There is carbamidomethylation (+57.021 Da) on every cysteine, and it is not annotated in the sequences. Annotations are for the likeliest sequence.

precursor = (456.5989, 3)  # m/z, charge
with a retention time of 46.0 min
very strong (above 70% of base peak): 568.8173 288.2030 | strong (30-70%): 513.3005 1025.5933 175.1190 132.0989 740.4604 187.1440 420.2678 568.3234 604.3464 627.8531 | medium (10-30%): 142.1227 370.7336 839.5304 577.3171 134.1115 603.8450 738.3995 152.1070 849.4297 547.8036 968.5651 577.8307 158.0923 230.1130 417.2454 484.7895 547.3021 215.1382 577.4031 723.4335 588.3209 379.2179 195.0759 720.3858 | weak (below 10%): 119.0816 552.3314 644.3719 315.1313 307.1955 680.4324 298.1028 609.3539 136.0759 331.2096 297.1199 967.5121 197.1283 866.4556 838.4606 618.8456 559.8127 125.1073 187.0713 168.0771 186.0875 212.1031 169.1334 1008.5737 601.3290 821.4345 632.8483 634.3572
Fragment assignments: a1 134.11; y1-NH3 158.09; y1 175.12; y3 331.21; y9 2+ 547.30; y9 2+ isotope 547.80; y10 2+ 603.85; y6 644.37
Hits:
* [Dimethyl:2H(4)]-ELCEK[Dimethyl:2H(4)]AIEVGR	about even
Precursor neutral mass: 1366.775 Da

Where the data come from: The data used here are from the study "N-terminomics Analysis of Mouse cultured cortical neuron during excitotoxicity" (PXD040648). The analysed material came from Mus musculus. Sample conditions: strain: C57BL/6; material: primary cortical neurons (embryonic, 7 days in vitro); medium: neurobasal medium with B27; extract: N-terminal peptide enrichment (TAILS); fraction: fraction 2. Peptides were generated by digestion with trypsin. Mass spectrometer: LTQ Orbitrap. Fragmentation method: HCD.